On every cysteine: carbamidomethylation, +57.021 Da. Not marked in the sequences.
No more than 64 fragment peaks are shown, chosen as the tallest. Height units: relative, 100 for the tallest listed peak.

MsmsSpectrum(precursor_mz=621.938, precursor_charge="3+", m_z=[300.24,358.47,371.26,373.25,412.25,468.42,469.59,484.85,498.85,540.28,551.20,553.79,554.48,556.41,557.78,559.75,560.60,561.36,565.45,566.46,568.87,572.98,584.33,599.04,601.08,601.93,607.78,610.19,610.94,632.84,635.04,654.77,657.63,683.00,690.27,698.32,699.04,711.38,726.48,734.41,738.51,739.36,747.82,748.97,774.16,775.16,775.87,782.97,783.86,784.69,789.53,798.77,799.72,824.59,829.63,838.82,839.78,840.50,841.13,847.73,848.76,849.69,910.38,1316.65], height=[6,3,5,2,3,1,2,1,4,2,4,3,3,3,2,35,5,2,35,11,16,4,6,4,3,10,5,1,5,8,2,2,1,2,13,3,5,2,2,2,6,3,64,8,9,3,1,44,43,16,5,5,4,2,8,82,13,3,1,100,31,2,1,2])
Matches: {"AVEANN[Deamidated]KPEGQCPGS[Phospho]PK": 0.70, "AVEAN[Deamidated]NKPEGQCPGS[Phospho]PK": 0.20, "AVEANNKPEGQ[Deamidated]CPGS[Phospho]PK": 0.10}
Precursor neutral mass: 1862.792 Da
Interpreted peaks (first sequence): 300.24 (b3) | 371.26 (b4) | 565.45 (y5 or y15^3) | 568.87 (y10^2) | 632.84 (y11^2) | 698.32 (y13-H3PO4^2) | 711.38 (b7-NH3) | 774.16 (y14-H2O^2 or y14-NH3^2) | 782.97 (y14^2) | 847.73 (y15^2) | 910.38 (y8)

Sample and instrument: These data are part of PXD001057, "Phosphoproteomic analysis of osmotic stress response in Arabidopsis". Organism: Arabidopsis thaliana. Sample details: strain: Columbia-0; genotype: wild type; time: 10 d growth, 5 min treatment; medium: modified Murashige and Skoog liquid medium with 1% sucrose; extract: soluble fraction, phosphopeptides enriched by TiO2; fraction: SCX fraction 8. Acquisition was done on LTQ Orbitrap. Fragments were measured at unit resolution, so match them within 0.5 m/z.